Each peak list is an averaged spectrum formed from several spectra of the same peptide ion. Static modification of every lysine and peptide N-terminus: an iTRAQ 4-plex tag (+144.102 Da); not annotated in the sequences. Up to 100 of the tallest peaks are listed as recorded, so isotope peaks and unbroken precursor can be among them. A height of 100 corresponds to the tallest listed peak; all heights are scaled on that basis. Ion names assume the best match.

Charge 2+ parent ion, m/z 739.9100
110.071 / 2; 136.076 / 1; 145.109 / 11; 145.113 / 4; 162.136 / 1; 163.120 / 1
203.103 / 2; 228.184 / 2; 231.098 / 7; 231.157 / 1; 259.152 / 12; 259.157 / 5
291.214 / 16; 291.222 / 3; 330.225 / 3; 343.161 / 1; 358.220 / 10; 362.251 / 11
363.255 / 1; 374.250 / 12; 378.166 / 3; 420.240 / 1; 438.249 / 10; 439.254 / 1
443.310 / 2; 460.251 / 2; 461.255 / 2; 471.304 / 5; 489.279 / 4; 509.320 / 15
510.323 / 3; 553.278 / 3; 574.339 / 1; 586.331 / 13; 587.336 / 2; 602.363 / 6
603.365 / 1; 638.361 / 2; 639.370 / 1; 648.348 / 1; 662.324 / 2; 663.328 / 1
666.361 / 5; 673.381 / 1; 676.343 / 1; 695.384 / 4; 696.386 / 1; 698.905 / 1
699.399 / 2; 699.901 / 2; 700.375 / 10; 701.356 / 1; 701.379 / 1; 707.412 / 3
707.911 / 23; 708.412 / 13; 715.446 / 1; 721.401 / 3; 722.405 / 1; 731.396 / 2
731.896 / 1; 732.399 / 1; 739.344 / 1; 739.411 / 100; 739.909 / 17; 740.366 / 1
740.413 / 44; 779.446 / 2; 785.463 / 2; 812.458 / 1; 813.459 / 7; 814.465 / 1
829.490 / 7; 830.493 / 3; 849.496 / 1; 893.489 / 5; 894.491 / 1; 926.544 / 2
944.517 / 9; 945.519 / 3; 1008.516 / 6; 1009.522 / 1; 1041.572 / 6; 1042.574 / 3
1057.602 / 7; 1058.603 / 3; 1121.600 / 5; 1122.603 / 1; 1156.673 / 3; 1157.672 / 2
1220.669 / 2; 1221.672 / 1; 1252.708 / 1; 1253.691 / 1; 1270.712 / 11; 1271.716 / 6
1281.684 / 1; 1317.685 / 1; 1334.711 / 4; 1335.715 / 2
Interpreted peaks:
ion	m/z
y1 +K	291.214
y2 +M(+15.99)	438.249
y3 +D	553.278
y4 +L	666.361
y5 +I	779.446
y6 +N	893.489
y7 +D	1008.516
y8 +L	1121.600
y9 +V	1220.669
b1 +N	259.152
b2 +V	358.220
b3 +L	471.304
b4 +D	586.331
b5 +N	700.375
b6 +I	813.459
b7 +L	926.544
b8 +D	1041.572
y2-CH4SO	374.250
y2-H2O	420.240
y3-CH4SO	489.279
y4-CH4SO	602.363
y4-H2O	648.348
y5-CH4SO	715.446
y6-CH4SO	829.490
y7-CH4SO	944.517
y8-CH4SO	1057.602
y9-CH4SO	1156.673
a1	231.157
a2	330.225
a3	443.310
a6	785.463
parent-CH4SO++	707.911
parent-NH3++	731.396
parent++	739.909
LDN internal	343.161
cleaved tag	145.109
y2 M+1	439.254
b4 M+1	587.336
y4-CH4SO M+1	603.365
b5 M+1	701.379
parent-CH4SO++ M+1	708.412
parent-NH3++ M+1	731.896
parent-NH3++ M+2	732.399
b6 M+1	814.465
y6-CH4SO M+1	830.493
y6 M+1	894.491
y7-CH4SO M+1	945.519
y7 M+1	1009.522
b8 M+1	1042.574
y8-CH4SO M+1	1058.603
y8 M+1	1122.603
y9-CH4SO M+1	1157.672
y9 M+1	1221.672
Hits:
1) NVLDNILDM(+15.99)K (secure)
Formula: C58[13C]6H111N15[15N]2O20S; Calculated mass: 1477.8054 Da; Intensity explained: 51%; Bonds covered: 9 of 9; Residues the ladder does not order: none

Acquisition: Taxon: Plasmodium falciparum. How were the ions fragmented? By HCD.